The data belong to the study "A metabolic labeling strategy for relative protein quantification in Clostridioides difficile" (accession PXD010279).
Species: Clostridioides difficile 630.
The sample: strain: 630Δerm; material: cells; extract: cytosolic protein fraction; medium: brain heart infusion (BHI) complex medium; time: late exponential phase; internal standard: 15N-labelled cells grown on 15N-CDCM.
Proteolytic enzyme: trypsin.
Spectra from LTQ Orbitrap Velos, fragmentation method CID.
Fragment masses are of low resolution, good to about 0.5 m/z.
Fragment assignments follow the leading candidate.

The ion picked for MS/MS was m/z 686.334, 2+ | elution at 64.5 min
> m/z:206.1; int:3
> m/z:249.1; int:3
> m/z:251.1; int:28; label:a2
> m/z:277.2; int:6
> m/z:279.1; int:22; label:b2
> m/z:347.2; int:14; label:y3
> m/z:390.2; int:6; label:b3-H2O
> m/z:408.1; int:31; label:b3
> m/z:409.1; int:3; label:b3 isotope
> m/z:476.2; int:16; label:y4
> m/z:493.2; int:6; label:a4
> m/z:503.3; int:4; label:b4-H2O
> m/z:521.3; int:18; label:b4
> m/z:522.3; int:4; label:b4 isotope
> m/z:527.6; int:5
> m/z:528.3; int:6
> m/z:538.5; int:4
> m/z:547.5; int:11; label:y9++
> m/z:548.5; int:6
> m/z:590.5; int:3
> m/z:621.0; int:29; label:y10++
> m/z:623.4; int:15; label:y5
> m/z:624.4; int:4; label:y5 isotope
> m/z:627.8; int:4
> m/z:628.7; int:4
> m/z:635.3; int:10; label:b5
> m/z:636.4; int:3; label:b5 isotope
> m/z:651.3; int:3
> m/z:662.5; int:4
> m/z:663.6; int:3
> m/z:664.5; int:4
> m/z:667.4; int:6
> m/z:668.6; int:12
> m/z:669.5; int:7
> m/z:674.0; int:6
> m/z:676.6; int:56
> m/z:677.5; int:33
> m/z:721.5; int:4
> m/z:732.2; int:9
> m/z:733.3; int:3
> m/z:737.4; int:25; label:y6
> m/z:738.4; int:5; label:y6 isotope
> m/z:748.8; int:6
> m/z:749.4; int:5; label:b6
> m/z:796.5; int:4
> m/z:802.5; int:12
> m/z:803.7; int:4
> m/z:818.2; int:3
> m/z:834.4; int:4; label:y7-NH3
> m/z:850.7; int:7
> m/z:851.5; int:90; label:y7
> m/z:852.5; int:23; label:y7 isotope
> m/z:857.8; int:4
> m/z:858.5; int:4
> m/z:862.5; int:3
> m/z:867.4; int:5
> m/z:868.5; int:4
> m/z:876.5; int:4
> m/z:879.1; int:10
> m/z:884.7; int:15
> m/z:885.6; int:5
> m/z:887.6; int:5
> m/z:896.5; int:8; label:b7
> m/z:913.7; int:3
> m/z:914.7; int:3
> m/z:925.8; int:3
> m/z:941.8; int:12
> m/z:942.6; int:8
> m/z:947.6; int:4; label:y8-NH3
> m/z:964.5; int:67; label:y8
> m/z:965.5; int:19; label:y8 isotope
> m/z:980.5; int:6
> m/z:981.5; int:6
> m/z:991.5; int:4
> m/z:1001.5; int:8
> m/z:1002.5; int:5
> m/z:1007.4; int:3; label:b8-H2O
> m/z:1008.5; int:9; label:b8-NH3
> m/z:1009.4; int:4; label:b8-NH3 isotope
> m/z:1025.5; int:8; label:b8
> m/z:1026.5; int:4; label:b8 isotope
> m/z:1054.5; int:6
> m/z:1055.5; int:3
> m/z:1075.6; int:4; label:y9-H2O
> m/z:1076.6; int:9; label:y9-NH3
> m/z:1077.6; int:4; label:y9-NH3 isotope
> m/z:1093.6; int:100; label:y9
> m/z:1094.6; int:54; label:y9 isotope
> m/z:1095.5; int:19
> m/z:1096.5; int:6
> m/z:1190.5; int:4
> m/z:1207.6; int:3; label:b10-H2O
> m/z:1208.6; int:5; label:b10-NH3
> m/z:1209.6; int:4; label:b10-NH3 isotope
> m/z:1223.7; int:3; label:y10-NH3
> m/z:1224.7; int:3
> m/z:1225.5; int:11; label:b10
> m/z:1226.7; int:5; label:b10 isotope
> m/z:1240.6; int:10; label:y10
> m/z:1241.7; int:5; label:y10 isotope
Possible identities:
1) MFELNNFESIK 0.99
Modifications: none; Formula: C62H94N14O19S; Calculated monoisotopic mass: 1370.6540 Da; Intensity explained: 65%; Backbone bonds with an ion: 9 of 10; Protein: DNA-directed RNA polymerase subunit beta' (rpoC, Q18CF3); Location: 1-11; Taxon: Clostridioides difficile; Residues whose order the peaks leave open: S9-I10